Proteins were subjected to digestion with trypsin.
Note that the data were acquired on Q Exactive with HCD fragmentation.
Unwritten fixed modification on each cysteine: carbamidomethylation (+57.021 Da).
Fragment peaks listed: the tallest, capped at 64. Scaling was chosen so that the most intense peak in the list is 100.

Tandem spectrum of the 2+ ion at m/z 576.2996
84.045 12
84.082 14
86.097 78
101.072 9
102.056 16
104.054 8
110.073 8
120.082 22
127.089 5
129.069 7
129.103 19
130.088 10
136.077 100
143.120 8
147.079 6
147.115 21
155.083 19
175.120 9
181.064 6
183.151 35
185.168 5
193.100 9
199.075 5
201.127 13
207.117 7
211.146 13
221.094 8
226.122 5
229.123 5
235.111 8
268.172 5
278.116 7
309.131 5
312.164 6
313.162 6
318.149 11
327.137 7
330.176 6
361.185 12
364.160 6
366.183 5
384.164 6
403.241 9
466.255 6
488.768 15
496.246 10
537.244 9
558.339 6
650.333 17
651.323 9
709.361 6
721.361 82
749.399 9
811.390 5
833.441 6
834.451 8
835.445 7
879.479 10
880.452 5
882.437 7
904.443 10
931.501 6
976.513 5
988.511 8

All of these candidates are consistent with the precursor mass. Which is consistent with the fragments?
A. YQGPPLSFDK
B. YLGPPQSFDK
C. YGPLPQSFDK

Which one? C, YGPLPQSFDK. Matched fragment ions of the b and y series: 3 for A, 5 for B and 9 for C.

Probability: 99%
Ions assigned: 84.045 immonium Q-NH3, 84.082 immonium K-NH3, 86.097 immonium L/I, 101.072 immonium Q, 120.082 immonium F, 127.089 GP-CO internal, 129.103 y1-H2O, 130.088 y1-NH3, 136.077 immonium Y, 147.115 y1, 155.083 GP internal, 183.151 PL-CO internal, 193.100 a2, 207.117 SF-CO internal, 211.146 PL internal, 221.094 b2, 226.122 PQ internal, 235.111 SF internal, 318.149 b3, 361.185 y6²⁺, 466.255 y8²⁺, 496.246 y4, 721.361 y6, 834.451 y7, 931.501 y8